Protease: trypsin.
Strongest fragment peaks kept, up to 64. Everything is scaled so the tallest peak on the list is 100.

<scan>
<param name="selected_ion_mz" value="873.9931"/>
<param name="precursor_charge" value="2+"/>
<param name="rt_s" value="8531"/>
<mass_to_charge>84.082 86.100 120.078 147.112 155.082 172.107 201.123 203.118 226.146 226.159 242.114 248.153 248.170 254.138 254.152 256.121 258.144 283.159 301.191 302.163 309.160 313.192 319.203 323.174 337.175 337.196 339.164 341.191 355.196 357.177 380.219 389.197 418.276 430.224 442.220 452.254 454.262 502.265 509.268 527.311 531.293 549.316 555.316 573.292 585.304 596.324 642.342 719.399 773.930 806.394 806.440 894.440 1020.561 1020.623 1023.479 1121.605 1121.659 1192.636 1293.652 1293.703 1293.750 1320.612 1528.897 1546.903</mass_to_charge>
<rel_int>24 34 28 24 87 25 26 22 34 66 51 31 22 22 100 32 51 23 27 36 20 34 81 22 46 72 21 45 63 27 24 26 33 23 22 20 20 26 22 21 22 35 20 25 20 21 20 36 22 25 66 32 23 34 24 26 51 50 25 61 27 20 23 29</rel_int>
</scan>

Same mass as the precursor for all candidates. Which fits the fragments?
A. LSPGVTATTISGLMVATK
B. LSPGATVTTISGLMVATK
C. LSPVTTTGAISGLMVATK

The answer is A.

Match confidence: almost certain
Explained peaks: [(84.082, "Imm-K-NH3"), (147.112, "y1"), (201.123, "b2"), (242.114, "int(SPG)"), (248.153, "y2"), (254.152, "int(PGV)"), (258.144, "int(GVT)"), (301.191, "y3-H2O"), (302.163, "y3-NH3"), (319.203, "y3"), (337.196, "b4-H2O"), (355.196, "b4"), (418.276, "y4"), (454.262, "b5"), (502.265, "y10-NH3(2+)"), (527.311, "a6"), (531.293, "y5-H2O"), (549.316, "y5"), (555.316, "b6"), (719.399, "y7"), (773.930, "y16(2+)"), (806.440, "y8"), (1020.561, "y10"), (1121.605, "y11"), (1192.636, "y12"), (1293.703, "y13"), (1528.897, "y16-H2O"), (1546.903, "y16")]